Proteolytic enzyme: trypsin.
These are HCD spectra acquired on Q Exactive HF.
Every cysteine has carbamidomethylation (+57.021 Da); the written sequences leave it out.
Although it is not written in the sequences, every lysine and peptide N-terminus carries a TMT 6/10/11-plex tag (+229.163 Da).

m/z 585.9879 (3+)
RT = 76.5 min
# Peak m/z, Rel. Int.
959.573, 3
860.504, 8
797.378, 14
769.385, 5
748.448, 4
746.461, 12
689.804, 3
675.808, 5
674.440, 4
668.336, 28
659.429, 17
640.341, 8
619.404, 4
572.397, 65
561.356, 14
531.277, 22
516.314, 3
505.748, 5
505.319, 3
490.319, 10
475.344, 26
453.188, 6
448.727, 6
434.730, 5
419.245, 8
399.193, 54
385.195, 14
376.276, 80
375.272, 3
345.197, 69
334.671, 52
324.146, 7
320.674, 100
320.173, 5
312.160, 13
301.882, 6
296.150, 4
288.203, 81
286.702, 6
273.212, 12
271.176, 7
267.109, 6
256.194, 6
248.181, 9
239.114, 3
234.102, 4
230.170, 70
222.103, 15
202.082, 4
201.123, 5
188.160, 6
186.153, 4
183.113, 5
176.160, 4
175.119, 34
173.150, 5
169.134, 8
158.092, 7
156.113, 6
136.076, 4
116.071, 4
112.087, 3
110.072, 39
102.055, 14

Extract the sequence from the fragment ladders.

Precursor m/z 585.9879, charge 3+, neutral mass 1754.942 Da.

y series, read from the C-terminus, beginning at water plus a proton (19.018):
y1 376.276: +357.258 = K(+229.16)
y2 475.344: +99.068 = V
y3 572.397: +97.053 = P
y4 659.429: +87.032 = S
y5 746.461: +87.032 = S
y6 860.504: +114.043 = N
y7 959.573: +99.069 = V
MH+ - last y ion: 796.38 = an unassigned stretch

Beginning at a proton (1.007), read the b ions from the N-terminus:
b1 345.197: +344.190 = a mass that would fit D, after taking off the terminal +229.16
b2 531.277: +186.080 = W
b3 668.336: +137.059 = H
b4 797.378: +129.042 = E

From these steps alone: <gap 344.190>WHEVNSSPVK.

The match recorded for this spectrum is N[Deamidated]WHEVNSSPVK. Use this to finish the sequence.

[TMT6plex]-N[Deamidated] weighs 344.190, for the gap of 344.190.
Total: 1754.936 Da calculated, 1754.942 Da from the precursor.

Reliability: 99%
Matched peaks: 102.055 = imm. E; 110.072 = imm. H; 202.082 = internal NS; 230.170 = cleaved tag; 239.114 = internal HE-CO; 267.109 = internal HE; 286.702 = y3++; 296.150 = internal WH-CO; 324.146 = internal WH; 334.671 = b3++; 345.197 = b1+; 376.276 = y1+; 399.193 = b4++; 448.727 = b5++; 453.188 = internal WHE; 475.344 = y2+; 505.748 = b6++; 531.277 = b2+; 572.397 = y3+; 640.341 = a3+; 659.429 = y4+; 668.336 = b3+; 746.461 = y5+; 769.385 = a4+; 797.378 = b4+; 860.504 = y6+; 959.573 = y7+